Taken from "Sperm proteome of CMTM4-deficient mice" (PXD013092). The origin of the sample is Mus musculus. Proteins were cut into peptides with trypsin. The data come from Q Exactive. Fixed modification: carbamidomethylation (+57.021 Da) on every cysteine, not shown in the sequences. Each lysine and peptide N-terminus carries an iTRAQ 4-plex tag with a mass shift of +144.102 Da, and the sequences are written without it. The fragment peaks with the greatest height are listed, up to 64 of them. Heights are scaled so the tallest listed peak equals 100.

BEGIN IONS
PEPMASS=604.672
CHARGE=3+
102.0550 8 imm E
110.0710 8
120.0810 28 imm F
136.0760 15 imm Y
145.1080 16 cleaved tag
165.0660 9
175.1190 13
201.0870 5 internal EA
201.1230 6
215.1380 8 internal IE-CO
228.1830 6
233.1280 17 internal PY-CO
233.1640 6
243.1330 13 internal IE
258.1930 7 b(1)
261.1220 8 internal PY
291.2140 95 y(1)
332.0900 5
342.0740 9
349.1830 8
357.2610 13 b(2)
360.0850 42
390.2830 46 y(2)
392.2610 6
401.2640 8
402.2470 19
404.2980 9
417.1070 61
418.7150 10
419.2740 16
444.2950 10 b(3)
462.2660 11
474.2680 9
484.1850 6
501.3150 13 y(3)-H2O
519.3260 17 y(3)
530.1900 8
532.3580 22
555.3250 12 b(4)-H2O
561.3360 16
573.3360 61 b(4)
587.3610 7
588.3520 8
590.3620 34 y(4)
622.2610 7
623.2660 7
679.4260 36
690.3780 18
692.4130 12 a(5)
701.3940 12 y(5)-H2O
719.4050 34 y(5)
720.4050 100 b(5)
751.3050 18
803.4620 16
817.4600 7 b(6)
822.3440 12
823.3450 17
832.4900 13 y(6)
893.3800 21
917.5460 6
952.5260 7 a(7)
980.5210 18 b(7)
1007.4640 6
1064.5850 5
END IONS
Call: LVSEFPYIEAEVK
Conf.: near certain, 99%
Monoisotopic mass: 1810.9960 Da
Bonds covered: 12 of 12
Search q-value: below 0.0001
From protein: Glycerol-3-phosphate dehydrogenase, mitochondrial (Gpd2, Q64521)
Location: 526-538
Species: Mus musculus
Order not fixed by the main ion series: none